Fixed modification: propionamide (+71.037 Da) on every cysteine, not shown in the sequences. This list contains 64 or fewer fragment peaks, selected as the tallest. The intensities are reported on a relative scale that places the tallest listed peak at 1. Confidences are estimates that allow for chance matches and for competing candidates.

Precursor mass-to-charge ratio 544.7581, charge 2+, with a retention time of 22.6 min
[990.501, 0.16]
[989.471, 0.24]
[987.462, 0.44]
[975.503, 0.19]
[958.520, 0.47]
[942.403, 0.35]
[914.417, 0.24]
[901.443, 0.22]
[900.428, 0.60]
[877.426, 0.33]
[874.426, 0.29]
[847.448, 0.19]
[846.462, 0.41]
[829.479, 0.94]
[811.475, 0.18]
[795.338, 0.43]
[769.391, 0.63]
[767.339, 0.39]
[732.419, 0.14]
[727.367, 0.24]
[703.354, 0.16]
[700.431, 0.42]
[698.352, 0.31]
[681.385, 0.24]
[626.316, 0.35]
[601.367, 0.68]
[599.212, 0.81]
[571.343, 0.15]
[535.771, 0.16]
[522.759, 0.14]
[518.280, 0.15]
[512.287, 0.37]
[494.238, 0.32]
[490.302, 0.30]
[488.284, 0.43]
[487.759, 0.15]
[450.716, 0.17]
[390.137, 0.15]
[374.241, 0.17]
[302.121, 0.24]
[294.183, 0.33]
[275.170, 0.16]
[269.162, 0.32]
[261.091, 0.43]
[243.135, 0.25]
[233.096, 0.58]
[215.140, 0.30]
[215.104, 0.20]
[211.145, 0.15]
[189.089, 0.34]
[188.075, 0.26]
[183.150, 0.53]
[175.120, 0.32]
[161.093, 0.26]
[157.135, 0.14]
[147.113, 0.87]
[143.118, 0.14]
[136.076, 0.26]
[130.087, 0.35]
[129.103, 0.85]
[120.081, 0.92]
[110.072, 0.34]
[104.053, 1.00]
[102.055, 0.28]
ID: TSMAADPVFK with a sodium ion in place of a proton (+21.982 Da) (unlocalised), probability 90%
From protein: Iron-sulfur cluster-binding protein (SAMN02745219_00336, A0A1M6B7J8) | Neutral mass: 1087.502 Da
Ion assignments: [(104.053, "M immonium"), (120.081, "F immonium"), (147.113, "y1"), (129.103, "y1-H2O"), (599.212, "b6"), (769.391, "y7"), (900.428, "y8"), (987.462, "y9"), (795.338, "b8"), (767.339, "a8"), (130.087, "y1-NH3"), (942.403, "b9"), (189.089, "b2"), (294.183, "y2"), (494.238, "y9^2"), (698.352, "y6"), (490.302, "y4"), (161.093, "a2"), (302.121, "b3-H2O"), (450.716, "y8^2")]

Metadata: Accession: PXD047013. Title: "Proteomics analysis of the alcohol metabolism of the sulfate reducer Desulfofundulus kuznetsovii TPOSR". Sample from Desulfofundulus sp. TPOSR. Experimental condition: strain: TPOSR (DSM 110707); genome: GCF_011393055.1; material: cells; treatment: lactate (20 mM) as electron donor; time: mid-exponential phase. Digested with trypsin. Mass spectrometer: Orbitrap Exploris 480. Fragmentation method: HCD.